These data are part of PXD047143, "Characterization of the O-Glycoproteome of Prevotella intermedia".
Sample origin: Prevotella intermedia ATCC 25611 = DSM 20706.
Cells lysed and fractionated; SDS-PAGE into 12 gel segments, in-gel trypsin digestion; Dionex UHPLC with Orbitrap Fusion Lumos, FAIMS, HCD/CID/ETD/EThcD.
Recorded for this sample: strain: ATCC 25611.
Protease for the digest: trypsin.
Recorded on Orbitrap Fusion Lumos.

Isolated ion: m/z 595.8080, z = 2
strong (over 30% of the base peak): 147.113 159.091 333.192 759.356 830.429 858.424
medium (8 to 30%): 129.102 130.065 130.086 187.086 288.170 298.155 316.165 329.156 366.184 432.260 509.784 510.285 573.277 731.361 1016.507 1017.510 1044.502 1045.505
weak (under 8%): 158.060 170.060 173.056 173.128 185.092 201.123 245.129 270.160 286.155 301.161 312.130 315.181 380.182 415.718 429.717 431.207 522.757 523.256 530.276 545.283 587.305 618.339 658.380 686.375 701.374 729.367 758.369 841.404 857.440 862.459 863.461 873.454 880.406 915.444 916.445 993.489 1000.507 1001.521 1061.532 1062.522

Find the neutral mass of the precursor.
First m/z − 1.00728, then × 2: 1189.601 Da.

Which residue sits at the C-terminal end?
Lysine (K)

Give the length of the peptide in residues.
A total of 9 residues.

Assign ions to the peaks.
129.10 -> y1-H2O; 130.09 -> y1-NH3; 147.11 -> y1; 159.09 -> immonium W; 173.06 -> b2; 245.13 -> int. PF; 286.16 -> int. WV; 301.16 -> a3; 312.13 -> b3-NH3; 315.18 -> y2-H2O; 316.17 -> y2-NH3; 329.16 -> b3; 333.19 -> y2; 380.18 -> b6 2+; 429.72 -> b7 2+; 431.21 -> int. PFW; 432.26 -> y3; 509.78 -> y7 2+; 522.76 -> b8 2+; 523.26 -> b8 2+ M+1; 530.28 -> int. PFWV; 545.28 -> a5; 573.28 -> b5; 587.31 -> int. RPFW; 618.34 -> y4; 731.36 -> a6; 759.36 -> b6; 830.43 -> a7; 841.40 -> b7-NH3; 858.42 -> b7; 862.46 -> y6; 863.46 -> y6 M+1; 1016.51 -> a8; 1017.51 -> a8 M+1; 1044.50 -> b8

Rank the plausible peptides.
GDRPFWVWK [99%]